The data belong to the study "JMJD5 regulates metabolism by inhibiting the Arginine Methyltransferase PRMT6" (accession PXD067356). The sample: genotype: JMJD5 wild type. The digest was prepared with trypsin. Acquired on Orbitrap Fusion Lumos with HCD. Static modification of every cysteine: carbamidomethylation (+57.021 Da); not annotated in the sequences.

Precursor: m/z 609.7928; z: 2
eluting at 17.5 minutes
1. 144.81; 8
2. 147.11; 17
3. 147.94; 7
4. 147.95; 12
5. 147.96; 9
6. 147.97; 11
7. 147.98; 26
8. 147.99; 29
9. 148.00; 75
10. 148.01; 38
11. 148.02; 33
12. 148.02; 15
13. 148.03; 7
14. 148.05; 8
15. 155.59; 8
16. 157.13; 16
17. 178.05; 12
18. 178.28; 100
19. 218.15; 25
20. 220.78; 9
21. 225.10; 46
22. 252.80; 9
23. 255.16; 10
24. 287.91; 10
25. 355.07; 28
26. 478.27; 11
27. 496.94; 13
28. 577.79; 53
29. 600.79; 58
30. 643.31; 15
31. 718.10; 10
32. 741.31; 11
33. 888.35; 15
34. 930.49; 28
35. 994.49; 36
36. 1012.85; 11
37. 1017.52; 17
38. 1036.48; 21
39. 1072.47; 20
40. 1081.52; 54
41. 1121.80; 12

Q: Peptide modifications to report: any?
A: Yes, as follows: oxidation on M8.

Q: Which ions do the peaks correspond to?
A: 147.11 is y1; 218.15 is y2; 225.10 is b2; 478.27 is y4; 577.79 is precursor-CH4SO^2; 600.79 is precursor-H2O^2; 741.31 is b7; 888.35 is b8; 930.49 is y9-CH4SO; 994.49 is y9; 1017.52 is y10-CH4SO; 1072.47 is b10; 1081.52 is y10

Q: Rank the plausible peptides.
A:
  HSSQSVDM(+15.99)LAK (0.99)

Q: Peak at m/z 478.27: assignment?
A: The peak at m/z 478.27 is the ion y4, which here means the last 4 residues (MLAK), charge 1+.